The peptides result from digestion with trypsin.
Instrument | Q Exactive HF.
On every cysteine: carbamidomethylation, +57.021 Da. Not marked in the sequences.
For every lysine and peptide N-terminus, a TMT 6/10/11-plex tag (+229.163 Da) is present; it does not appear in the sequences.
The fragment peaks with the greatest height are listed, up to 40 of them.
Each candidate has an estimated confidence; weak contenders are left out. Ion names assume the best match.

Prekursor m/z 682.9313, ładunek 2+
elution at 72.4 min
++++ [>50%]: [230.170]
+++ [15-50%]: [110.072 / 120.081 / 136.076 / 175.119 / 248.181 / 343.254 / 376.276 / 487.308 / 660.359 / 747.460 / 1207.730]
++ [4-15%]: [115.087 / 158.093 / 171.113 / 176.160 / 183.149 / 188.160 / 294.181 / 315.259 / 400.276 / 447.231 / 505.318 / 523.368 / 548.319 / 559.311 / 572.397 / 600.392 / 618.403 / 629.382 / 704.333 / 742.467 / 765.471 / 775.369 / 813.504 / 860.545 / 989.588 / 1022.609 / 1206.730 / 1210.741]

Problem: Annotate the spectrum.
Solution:
ion	m/z
y1 +K	376.276
y2 +E	505.318
y3 +L	618.403
y4 +F	765.471
y7 +GSI	1022.609
b1 +L	343.254
b2 +G	400.276
b3 +S	487.308
b4 +I	600.392
b5 +F	747.460
b6 +L	860.545
b7 +E	989.588
a1	315.259
a4	572.397
Imm-F	120.081
tag ion	230.170

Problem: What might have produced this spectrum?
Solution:
1. LGSIFLEK	high, 99%

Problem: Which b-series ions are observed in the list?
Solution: b1, b2, b3, b4, b5, b6 and b7.